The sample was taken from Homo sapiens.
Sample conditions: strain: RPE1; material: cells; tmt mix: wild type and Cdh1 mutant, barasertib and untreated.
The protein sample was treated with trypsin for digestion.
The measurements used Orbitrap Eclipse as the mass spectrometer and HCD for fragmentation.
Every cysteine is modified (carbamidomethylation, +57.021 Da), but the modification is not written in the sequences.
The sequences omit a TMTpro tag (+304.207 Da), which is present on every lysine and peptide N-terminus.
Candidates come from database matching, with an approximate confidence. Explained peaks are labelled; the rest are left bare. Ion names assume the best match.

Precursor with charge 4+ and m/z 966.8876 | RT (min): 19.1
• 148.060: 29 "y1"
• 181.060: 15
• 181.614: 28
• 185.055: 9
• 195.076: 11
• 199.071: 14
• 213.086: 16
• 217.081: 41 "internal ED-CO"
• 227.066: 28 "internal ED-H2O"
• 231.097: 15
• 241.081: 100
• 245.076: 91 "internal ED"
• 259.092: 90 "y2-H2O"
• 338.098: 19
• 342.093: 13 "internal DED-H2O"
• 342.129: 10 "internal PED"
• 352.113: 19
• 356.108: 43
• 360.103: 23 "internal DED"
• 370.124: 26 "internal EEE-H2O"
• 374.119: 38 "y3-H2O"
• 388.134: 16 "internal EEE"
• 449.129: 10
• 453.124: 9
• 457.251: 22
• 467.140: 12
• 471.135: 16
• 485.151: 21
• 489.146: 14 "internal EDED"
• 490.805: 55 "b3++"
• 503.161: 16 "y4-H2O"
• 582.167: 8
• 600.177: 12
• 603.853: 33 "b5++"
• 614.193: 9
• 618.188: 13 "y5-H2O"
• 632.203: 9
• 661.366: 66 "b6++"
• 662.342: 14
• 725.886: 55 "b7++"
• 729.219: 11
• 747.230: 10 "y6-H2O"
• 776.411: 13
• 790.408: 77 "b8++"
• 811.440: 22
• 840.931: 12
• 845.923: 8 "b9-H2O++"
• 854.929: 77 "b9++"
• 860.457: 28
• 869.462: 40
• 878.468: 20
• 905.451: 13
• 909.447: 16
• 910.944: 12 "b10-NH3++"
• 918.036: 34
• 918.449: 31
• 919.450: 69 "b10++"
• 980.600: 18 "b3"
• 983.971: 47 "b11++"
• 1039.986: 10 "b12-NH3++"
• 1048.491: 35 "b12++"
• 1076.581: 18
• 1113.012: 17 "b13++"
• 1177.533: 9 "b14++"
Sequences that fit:
  KNEPEDEEEEEEEEDEDEEEEDEDEE | fairly high, 90%
Modified residues: only the fixed ones
Chemical formula: C141[13C]14H228N30[15N]4O80
Share of listed intensity explained: 60%
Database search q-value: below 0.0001
From protein: High mobility group protein B2 (HMGB2, P26583)
Species: Homo sapiens
Neutral mass: 3863.521 Da
Order not shown by the fragments: K1-E3, P4-E5, D15-E25